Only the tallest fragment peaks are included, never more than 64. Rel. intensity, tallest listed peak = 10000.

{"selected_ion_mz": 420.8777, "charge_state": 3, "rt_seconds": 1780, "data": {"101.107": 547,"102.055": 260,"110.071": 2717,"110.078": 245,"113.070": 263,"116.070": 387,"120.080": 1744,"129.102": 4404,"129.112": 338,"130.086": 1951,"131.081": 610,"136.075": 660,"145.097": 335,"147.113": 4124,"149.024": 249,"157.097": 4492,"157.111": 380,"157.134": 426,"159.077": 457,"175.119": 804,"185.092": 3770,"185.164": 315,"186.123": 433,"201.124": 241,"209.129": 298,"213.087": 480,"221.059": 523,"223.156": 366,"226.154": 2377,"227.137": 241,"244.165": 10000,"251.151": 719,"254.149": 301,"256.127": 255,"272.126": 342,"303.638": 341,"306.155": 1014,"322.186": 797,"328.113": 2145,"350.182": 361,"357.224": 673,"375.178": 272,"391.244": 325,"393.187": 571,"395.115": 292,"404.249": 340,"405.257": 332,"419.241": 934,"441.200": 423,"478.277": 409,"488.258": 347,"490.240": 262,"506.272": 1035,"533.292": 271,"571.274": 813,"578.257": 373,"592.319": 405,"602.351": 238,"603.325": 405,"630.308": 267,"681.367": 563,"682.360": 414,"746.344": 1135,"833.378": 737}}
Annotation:
147.113 y(1) +K
244.165 y(2) +P
571.274 y(5) +PDD
185.092 b(2) +SP
272.126 b(3) +S
129.102 y(1)-H2O
130.086 y(1)-NH3
226.154 y(2)-H2O
227.137 y(2)-NH3
157.097 a(2)
213.087 internal-PD
223.156 internal-HL-CO
251.151 internal-HL
256.127 internal-SPA
306.155 internal-PAH
322.186 internal-AHL
328.113 internal-PDD
393.187 internal-SPAH
419.241 internal-PAHL
441.200 internal-LPDD
490.240 internal-PSPAH
603.325 internal-PSPAHL
101.107 immonium K
110.071 immonium H
Top hit: SPSPAHLPDDPK
Confidence: 90%
Modifications: none | Chemical formula: C55H85N15O19 | Calculated mass: 1259.6146 Da | Explained intensity: 71% | Protein: La-related protein 4B (LARP4B, Q92615) | Precursor neutral mass: 1259.611 Da

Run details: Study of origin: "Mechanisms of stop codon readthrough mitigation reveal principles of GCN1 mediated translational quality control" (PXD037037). The study covers Caenorhabditis elegans and Homo sapiens. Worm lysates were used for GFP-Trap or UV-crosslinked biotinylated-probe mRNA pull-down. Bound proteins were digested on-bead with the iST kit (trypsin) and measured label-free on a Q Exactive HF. Protein digestion was performed with trypsin. The measurements used Q Exactive HF as the mass spectrometer and HCD for fragmentation.